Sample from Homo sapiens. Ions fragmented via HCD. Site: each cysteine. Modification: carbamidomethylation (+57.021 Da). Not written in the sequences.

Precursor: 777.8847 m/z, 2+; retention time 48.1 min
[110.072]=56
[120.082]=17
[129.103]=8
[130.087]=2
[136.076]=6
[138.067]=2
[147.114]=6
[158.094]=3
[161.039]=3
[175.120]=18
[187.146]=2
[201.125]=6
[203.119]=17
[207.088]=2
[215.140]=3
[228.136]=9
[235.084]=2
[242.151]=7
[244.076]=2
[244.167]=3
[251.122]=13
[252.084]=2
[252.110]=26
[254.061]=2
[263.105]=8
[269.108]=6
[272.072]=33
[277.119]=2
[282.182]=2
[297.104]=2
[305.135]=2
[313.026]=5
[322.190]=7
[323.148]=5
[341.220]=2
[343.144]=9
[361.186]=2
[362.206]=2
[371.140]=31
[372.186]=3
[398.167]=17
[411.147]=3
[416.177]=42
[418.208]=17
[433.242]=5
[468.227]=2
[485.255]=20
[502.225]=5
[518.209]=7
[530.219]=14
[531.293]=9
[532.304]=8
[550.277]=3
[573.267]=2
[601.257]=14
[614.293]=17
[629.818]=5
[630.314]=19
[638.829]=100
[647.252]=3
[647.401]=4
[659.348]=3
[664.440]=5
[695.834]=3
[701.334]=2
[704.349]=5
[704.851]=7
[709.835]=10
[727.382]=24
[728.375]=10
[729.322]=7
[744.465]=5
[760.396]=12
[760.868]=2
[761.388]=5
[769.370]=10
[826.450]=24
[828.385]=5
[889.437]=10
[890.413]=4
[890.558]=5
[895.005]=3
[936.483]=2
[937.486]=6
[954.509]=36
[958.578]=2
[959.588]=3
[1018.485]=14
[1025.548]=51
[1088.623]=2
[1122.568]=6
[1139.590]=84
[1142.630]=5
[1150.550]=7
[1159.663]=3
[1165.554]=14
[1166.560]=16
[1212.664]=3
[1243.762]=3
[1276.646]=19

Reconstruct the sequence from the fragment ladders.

For precursor m/z 777.8847 and charge 2+: neutral mass 1553.755 Da.

y-ion ladder, read starting at the C-terminus, from H2O plus a proton (19.018):
y1 175.120: +156.102 = R
y2 322.190: +147.070 = F
y3 485.255: +163.065 = Y
y4 614.293: +129.038 = E
y5 727.382: +113.089 = L/I
y6 826.450: +99.068 = V
y7 954.509: +128.059 = Q
y8 1025.548: +71.039 = A
y9 1139.590: +114.042 = N
y10 1276.646: +137.056 = H
How far from the last y ion to MH+? 278.12 = a gap, perhaps F + M

b series, N-terminal end first, starting from the mass of a proton (1.007):
b(n) 416.177: +415.170 = an unresolved gap
b(n) 530.219: +114.042 = N
b(n) 601.257: +71.038 = A
b(n) 729.322: +128.065 = Q
b(n) 828.385: +99.063 = V

The steps fix <gap 278.12>HNAQVLEYFR, where a mass stands for residues that they leave open. L = Leu or Ile.

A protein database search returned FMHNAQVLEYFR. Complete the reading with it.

278.12 Da is FM, whose residues add up to 278.109.
Calculated mass 1553.745 Da; observed 1553.755 Da.

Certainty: 0.99
Marked peaks: 175.120 is y(1); 322.190 is y(2); 485.255 is y(3); 614.293 is y(4); 727.382 is y(5); 826.450 is y(6); 954.509 is y(7); 1025.548 is y(8); 1139.590 is y(9); 1276.646 is y(10); 638.829 is y(10)^2+; 704.349 is y(11)^2+; 416.177 is b(3); 530.219 is b(4); 601.257 is b(5); 729.322 is b(6); 828.385 is b(7); 158.094 is y(1)-NH3; 468.227 is y(3)-NH3; 937.486 is y(7)-NH3; 1122.568 is y(9)-NH3; 629.818 is y(10)-H2O^2+; 630.314 is y(10)-NH3^2+; 695.834 is y(11)-NH3^2+; 398.167 is b(3)-H2O; 251.122 is a(2); 502.225 is a(4); 573.267 is a(5); 769.370 is precursor-NH3^2+; 228.136 is int. QV; 252.110 is int. HN; 269.108 is int. MH; 323.148 is int. HNA; 341.220 is int. QVL; 110.072 is immonium H; 120.082 is immonium F; 136.076 is immonium Y; 704.851 is y(11)^2+ 13C